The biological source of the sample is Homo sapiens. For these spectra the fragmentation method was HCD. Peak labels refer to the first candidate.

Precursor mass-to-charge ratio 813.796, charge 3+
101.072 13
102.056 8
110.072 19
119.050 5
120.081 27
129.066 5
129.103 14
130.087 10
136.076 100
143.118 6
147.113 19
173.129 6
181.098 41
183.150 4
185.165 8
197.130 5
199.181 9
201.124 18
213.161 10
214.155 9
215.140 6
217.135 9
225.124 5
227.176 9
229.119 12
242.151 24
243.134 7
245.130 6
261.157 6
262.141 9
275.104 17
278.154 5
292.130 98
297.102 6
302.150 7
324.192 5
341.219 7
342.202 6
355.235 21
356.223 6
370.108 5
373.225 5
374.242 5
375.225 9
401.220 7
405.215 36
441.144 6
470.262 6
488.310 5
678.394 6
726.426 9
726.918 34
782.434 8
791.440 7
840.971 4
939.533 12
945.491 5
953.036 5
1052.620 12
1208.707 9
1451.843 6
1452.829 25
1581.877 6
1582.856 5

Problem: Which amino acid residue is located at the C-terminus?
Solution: Lysine, written K.

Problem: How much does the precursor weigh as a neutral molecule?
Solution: That works out to 2438.366 Da: (m/z − 1.00728) × 3.

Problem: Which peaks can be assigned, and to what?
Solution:
m/z 147.113: y1 +K
m/z 262.141: y2 +N[Deamidated]
m/z 375.225: y3 +L
m/z 488.310: y4 +I
m/z 939.533: y8
m/z 1052.620: y9 +I
m/z 1208.707: y11 +GV
m/z 678.394: y12++ +F
m/z 1452.829: y13 +P
m/z 726.918: y13++
m/z 1581.877: y14 +E
m/z 791.440: y14++
m/z 840.971: y15++ +V
m/z 292.130: b2 +YQ
m/z 405.215: b3 +L
m/z 129.103: y1-H2O
m/z 130.087: y1-NH3
m/z 782.434: y14-H2O++
m/z 953.036: y17-NH3++
m/z 275.104: b2-NH3
m/z 173.129: internal-IS-CO
m/z 185.165: internal-LV-CO
m/z 199.181: internal-LL-CO
m/z 201.124: internal-IS
m/z 213.161: internal-LV
m/z 214.155: internal-QL-CO
m/z 217.135: internal-PF-CO
m/z 227.176: internal-LL
m/z 229.119: internal-VE
m/z 242.151: internal-QL
m/z 245.130: internal-PF
m/z 302.150: internal-PFG
m/z 324.192: internal-LVE-H2O
m/z 341.219: internal-QLV
m/z 342.202: internal-LVE
m/z 355.235: internal-QLL
m/z 401.220: internal-PFGV
m/z 470.262: internal-QLVE
m/z 101.072: immonium Q
m/z 102.056: immonium E
m/z 110.072: immonium H
m/z 120.081: immonium F
m/z 136.076: immonium Y

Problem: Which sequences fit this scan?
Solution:
  YQLLQLVEPFGVISNHLILN[Deamidated]K: 95%